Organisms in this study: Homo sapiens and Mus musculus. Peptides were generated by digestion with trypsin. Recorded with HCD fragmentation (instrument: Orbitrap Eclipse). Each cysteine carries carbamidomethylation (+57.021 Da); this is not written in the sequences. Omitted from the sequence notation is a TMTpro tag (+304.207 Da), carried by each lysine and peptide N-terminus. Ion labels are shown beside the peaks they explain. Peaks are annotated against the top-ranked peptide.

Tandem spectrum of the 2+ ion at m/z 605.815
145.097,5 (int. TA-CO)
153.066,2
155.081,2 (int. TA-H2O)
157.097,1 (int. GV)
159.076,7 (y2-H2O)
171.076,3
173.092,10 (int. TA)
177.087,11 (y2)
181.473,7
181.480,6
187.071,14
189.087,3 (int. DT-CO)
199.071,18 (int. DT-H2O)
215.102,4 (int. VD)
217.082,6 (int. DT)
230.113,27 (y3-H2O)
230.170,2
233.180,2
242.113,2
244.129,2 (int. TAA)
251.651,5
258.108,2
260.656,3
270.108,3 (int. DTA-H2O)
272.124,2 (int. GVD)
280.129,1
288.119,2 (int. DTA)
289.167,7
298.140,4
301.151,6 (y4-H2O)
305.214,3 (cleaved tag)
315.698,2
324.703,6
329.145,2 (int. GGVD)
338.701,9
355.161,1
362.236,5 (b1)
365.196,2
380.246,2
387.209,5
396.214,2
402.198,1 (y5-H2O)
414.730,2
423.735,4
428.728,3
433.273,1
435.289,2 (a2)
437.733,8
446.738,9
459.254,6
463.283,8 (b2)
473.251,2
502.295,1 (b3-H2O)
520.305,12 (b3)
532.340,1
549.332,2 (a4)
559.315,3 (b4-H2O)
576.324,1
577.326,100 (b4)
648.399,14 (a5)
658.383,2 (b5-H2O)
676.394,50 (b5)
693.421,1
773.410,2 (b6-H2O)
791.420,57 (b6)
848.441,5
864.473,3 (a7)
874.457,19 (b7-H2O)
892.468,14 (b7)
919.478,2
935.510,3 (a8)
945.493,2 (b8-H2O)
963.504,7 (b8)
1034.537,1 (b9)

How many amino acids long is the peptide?
A total of 11 residues.

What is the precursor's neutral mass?
1209.615 Da. Working: subtract the proton mass 1.00728 from the m/z, then multiply by 2.

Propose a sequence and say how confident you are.
GTGGVDTAATG 99%

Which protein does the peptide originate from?
Creatine kinase U-type, mitochondrial (CKMT1A, P12532, Homo sapiens), residues 354 to 364; the same sequence is also encoded elsewhere (other genes: 1).